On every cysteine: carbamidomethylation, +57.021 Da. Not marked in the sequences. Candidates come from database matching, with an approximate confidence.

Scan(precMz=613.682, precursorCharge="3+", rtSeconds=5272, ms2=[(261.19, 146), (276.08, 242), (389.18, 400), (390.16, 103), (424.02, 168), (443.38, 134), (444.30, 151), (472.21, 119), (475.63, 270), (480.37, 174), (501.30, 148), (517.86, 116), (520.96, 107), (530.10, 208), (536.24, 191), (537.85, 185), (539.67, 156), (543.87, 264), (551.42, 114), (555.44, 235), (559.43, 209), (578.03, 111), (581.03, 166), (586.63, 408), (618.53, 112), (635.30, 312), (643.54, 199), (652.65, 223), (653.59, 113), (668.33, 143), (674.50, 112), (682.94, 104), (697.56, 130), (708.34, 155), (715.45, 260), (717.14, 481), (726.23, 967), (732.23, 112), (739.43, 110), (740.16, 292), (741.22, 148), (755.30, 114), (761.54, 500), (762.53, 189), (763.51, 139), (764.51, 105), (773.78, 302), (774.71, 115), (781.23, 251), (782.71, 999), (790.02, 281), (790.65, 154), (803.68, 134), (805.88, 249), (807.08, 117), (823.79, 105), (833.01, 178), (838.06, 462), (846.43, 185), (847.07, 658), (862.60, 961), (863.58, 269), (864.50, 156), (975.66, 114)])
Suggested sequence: M[Oxidation]QIFVKTLTGKTITLE (confidence 0.99)
Modifications: oxidation on M1
Elemental formula: C83H143N19O25S
Order taken from the database: M1-Q2, K6-T7, G10-T12, L15-E16
Peak identities:
y2: 261.19
b2: 276.08
b3: 389.18
b3 M+1: 390.16
b4: 536.24
b5: 635.30
y12++: 652.65
b12++: 682.94
y13++: 726.23
b13++: 739.43
y7: 761.54
y7 M+1: 762.53
y14++: 782.71
b14++: 790.02
y8: 862.60
y8 M+1: 863.58
y9: 975.66

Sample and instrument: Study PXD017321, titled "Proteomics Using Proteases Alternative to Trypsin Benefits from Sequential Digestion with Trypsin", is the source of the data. Source organism: Schizosaccharomyces pombe OY26. Sample conditions: strain: oy26; material: whole cell lysate; extract: in-gel digest with GluC. The protease used was Glu-C. Recorded with CID fragmentation (instrument: LTQ Orbitrap Elite). Fragment masses are of low resolution, good to about 0.5 m/z.